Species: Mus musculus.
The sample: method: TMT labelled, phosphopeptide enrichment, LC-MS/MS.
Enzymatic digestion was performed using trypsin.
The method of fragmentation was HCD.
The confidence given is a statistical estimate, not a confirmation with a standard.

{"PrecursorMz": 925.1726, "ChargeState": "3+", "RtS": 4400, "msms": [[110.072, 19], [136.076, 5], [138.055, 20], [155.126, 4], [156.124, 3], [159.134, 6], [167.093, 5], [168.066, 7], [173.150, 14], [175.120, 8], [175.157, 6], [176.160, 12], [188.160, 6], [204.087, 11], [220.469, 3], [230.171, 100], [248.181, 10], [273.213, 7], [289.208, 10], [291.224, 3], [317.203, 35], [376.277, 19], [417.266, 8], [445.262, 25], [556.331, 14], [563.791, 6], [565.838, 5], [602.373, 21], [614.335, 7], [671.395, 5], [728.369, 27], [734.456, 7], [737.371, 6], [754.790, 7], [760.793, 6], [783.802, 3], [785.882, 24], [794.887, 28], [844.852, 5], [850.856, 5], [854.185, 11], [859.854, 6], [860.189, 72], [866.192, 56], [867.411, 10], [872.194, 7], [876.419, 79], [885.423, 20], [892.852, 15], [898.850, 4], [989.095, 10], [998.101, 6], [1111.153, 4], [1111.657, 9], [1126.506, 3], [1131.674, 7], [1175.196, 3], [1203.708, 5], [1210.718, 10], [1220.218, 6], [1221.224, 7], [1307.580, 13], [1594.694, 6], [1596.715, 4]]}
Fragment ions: 376.277: y1 +K[TMT6plex], 602.373: y3 +PE, 317.203: b1 +[TMT6plex]-S, 614.335: b4 +PAE, 671.395: y4-H3PO4, 1111.657: b7-H3PO4, 556.331: b7-H3PO4++, 289.208: a1, 230.171: tag ion
Peptide: [TMT6plex]-SPAEAK[TMT6plex]S[Phospho]PIEVK[TMT6plex]S[Phospho]PEK[TMT6plex]
Confidence: strong
Not ruled out: none found
Chemical formula: C106[13C]16H207N23[15N]4O40P2
Bond coverage: 4 of 15
Source protein: Neurofilament heavy polypeptide (Nefh, P19246)
Protein positions: 757-772
Organism: Mus musculus
Residues the ladder does not order: P2-E4, A5-S13, P14-E15